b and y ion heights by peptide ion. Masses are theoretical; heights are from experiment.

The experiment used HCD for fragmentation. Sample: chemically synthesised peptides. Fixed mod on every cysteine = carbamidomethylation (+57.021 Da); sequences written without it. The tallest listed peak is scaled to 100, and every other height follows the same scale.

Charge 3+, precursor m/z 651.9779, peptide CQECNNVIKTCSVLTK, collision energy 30
> 147.113 18 "y1"
> 248.160 23 "y2"
> 289.096 32 "b2"
> 361.245 12 "y3"
> 418.139 13 "b3"
> 468.763 20 "y8++"
> 525.305 10 "y9++"
> 547.345 3 "y5"
> 631.860 8 "y11++"
> 688.882 19 "y12++"
> 707.376 10 "y6"
> 768.897 45 "y13++"
> 806.256 10 "b6"
> 808.423 40 "y7"
> 833.419 100 "y14++"
> 897.448 10 "y15++"
> 905.324 8 "b7"
> 936.518 35 "y8"
> 1018.408 3 "b8"
> 1049.602 28 "y9"
> 1148.671 3 "y10"

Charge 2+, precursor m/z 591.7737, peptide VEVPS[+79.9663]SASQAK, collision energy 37
> 147.113 7 "y1"
> 218.150 7 "y2"
> 229.118 100 "b2"
> 328.187 5 "b3"
> 346.208 6 "y3"
> 428.184 27 "y8++"
> 433.241 9 "y4"
> 477.718 2 "y9++"
> 504.278 6 "y5"
> 591.310 10 "y6"
> 837.339 2 "b8"
> 855.361 14 "y8"
> 954.429 2 "y9"

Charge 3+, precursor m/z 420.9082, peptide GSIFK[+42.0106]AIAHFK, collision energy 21
> 145.061 8 "b2"
> 147.113 1 "y1"
> 258.145 2 "b3"
> 294.181 3 "y2"
> 308.184 1 "y5++"
> 343.703 2 "y6++"
> 428.756 18 "y7++"
> 431.240 2 "y3"
> 502.290 100 "y8++"
> 558.832 43 "y9++"
> 615.361 5 "y5"
> 686.398 13 "y6"
> 856.504 3 "y7"

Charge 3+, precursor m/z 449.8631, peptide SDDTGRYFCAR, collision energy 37
> 175.119 51 "y1"
> 203.066 29 "b2"
> 246.156 14 "y2"
> 318.093 4 "b3"
> 358.663 1 "y5++"
> 406.187 22 "y3"
> 436.713 4 "y6++"
> 465.224 29 "y7++"
> 515.748 100 "y8++"
> 553.255 30 "y4"
> 573.261 47 "y9++"
> 630.775 18 "y10++"
> 716.318 39 "y5"

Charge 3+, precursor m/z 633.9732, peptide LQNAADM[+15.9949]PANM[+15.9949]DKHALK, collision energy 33
> 147.113 18 "y1"
> 242.150 100 "b2"
> 260.197 21 "y2"
> 331.234 22 "y3"
> 356.193 20 "b3"
> 427.230 8 "b4"
> 468.293 28 "y4"
> 486.750 5 "y8++"
> 522.269 5 "y9++"
> 570.795 62 "y10++"
> 596.388 25 "y5"
> 613.294 8 "b6"
> 644.313 40 "y11++"
> 701.826 27 "y12++"
> 711.415 7 "y6"
> 737.345 34 "y13++"
> 772.863 28 "y14++"
> 820.861 9 "b15++"
> 829.885 68 "y15++"
> 858.450 8 "y7"
> 877.403 2 "b16++"
> 893.914 2 "y16++"
> 972.493 25 "y8"
> 1043.530 8 "y9"
> 1140.583 63 "y10"
> 1402.645 5 "y12"

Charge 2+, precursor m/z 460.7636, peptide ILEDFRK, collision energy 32
> 147.113 1 "y1"
> 227.175 19 "b2"
> 303.214 2 "y2"
> 347.680 4 "y5++"
> 404.222 22 "y6++"
> 450.282 71 "y3"
> 565.309 27 "y4"
> 694.352 100 "y5"
> 807.436 63 "y6"

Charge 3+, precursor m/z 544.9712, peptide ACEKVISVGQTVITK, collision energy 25
> 147.113 6 "y1"
> 232.075 11 "b2"
> 248.160 11 "y2"
> 345.213 3 "y6++"
> 351.186 4 "b6++"
> 361.118 2 "b3"
> 361.245 9 "y3"
> 373.724 7 "y7++"
> 394.702 10 "b7++"
> 423.258 8 "y8++"
> 444.236 7 "b8++"
> 460.313 8 "y4"
> 466.774 2 "y9++"
> 472.747 2 "b9++"
> 489.213 2 "b4"
> 536.776 4 "b10++"
> 561.361 25 "y5"
> 587.300 5 "b11++"
> 588.281 13 "b5"
> 689.419 18 "y6"
> 746.441 100 "y7"
> 781.435 6 "y14++"
> 788.397 40 "b7"
> 845.509 13 "y8"
> 887.466 9 "b8"
> 932.541 21 "y9"
> 944.487 2 "b9"

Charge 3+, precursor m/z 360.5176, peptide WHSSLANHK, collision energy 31
> 142.589 2 "y2++"
> 147.113 100 "y1"
> 199.611 3 "y3++"
> 235.130 7 "y4++"
> 284.172 28 "y2"
> 291.672 3 "y5++"
> 324.146 43 "b2"
> 335.188 2 "y6++"
> 398.215 20 "y3"
> 411.178 9 "b3"
> 447.233 6 "y8++"
> 469.252 43 "y4"
> 498.210 10 "b4"
> 582.336 7 "y5"
> 611.294 6 "b5"
> 669.368 5 "y6"
> 756.400 6 "y7"